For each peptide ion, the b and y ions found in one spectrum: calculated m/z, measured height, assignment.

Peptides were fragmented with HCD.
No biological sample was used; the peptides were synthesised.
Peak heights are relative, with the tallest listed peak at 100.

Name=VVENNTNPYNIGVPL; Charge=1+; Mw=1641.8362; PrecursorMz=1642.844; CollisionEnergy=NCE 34
No.,Mass,Height,Annotation
1,199.14,43,b(2)
2,229.15,37,y(2)
3,328.19,25,b(3)
4,442.23,43,b(4)
5,657.32,73,b(6)
6,771.36,100,b(7)
7,868.42,23,b(8)
8,1031.48,19,b(9)
9,1145.52,23,b(10)
10,1258.61,36,b(11)
$$$$

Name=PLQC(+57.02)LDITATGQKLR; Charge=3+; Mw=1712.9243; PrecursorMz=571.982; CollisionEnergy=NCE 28
No.,Mass,Height,Annotation
1,175.12,7,y(1)
2,211.14,33,b(2)
3,301.19,4,y(5)^2
4,339.20,19,b(3)
5,351.72,15,y(6)^2
6,387.24,11,y(7)^2
7,416.30,4,y(3)
8,437.76,19,y(8)^2
9,494.30,15,y(9)^2
10,499.23,7,b(4)
11,544.36,4,y(4)
12,551.81,15,y(10)^2
13,601.38,33,y(5)
14,608.36,15,y(11)^2
15,612.32,4,b(5)
16,688.37,59,y(12)^2
17,702.43,37,y(6)
18,713.87,7,b(13)^2
19,727.34,37,b(6)
20,752.40,100,y(13)^2
21,773.46,33,y(7)
22,808.94,44,y(14)^2
23,840.43,11,b(7)
24,874.51,30,y(8)
25,941.48,4,b(8)
26,987.59,7,y(9)
27,1102.62,7,y(10)
$$$$

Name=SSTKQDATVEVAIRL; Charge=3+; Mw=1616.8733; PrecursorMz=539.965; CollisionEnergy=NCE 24
No.,Mass,Height,Annotation
1,132.10,57,y(1)
2,288.20,16,y(2)
3,359.67,10,b(7)^2
4,400.26,12,y(7)^2
5,401.29,33,y(3)
6,410.20,22,b(8)^2
7,459.73,9,b(9)^2
8,472.32,72,y(4)
9,524.25,49,b(10)^2
10,571.39,73,y(5)
11,700.44,100,y(6)
12,718.34,18,b(7)
13,743.90,20,b(14)^2
14,799.50,18,y(7)
15,819.38,51,b(8)
16,918.45,20,b(9)
17,1047.50,14,b(10)
$$$$